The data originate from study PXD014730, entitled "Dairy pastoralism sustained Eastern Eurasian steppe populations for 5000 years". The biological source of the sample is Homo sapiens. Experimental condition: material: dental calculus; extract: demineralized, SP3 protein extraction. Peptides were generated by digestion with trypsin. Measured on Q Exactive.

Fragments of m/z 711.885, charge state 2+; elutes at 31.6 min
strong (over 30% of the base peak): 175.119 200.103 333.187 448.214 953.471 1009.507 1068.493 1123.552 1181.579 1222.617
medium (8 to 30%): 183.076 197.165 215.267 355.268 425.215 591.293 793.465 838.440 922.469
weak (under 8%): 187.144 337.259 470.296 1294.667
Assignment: KLIN(deam)DYVKN(deam)GTR, probability 0.99
Mods: deamidation on N4 and deamidation on N9; Calculated mass: 1421.7514 Da; Bonds covered: 8 of 11; Protein: Alpha-1-antichymotrypsin (SERPINA3, P01011); Position in protein: 178-189; Protein's organism: Homo sapiens; Observed mass: 1421.755 Da
Fragment assignments: 175.12 -> y1, 333.19 -> y3, 337.26 -> b3-H2O, 355.27 -> b3, 448.21 -> y4, 470.30 -> b4, 591.29 -> y10++, 838.44 -> y7, 953.47 -> y8, 1068.49 -> y9, 1181.58 -> y10, 1294.67 -> y11